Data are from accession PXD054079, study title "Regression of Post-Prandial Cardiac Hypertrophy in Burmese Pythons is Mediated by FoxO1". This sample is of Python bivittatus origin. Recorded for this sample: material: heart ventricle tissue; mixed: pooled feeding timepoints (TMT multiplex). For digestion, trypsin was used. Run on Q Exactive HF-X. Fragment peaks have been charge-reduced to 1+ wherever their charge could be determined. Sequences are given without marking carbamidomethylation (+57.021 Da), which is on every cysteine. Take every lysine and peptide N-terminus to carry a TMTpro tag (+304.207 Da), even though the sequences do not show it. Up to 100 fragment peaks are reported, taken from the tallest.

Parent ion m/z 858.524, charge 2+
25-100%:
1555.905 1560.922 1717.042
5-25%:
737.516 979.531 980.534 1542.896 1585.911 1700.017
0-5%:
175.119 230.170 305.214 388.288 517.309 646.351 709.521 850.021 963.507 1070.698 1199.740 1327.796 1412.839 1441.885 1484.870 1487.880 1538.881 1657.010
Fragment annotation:
y1 175.119
y4 517.309
y5 646.351
y8 979.531
b1 737.516
b4 1070.698
b5 1199.740
b6 1327.796
a1 709.521
tag ion 305.214
Best candidate: KPHVEQITR
Chance of being right: 0.90
Close rivals: none
Modified residues: only the fixed ones; Matched intensity: 13%; Bond coverage: 5 of 8; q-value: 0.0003; From protein: THAP domain-containing protein 4 isoform X2 (THAP4, A0A9F2RAK5); Residues the ladder does not order: P2-V4, I7-T8